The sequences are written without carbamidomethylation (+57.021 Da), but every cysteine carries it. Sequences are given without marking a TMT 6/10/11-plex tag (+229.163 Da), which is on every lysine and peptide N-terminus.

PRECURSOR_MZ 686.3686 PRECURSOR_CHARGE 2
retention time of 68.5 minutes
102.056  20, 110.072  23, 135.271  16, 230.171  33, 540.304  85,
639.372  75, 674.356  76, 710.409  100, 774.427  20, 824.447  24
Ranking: {"YFVANSTEVL": 0.80, "other": 0.20}
Neutral mass: 1370.723 Da
Ion assignments:
102.056  20 immonium E, 110.072  23 ?, 135.271  16 ?, 230.171  33 tag ion, 540.304  85 b2,
639.372  75 b3, 674.356  76 ?, 710.409  100 b4, 774.427  20 ?, 824.447  24 b5

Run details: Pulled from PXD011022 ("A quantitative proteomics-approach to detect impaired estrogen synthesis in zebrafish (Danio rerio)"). The origin of the sample is Danio rerio. Conditions of this sample: material: liver; time: 21 days exposure. Proteins were digested with trypsin. What were the spectra measured on? Q Exactive.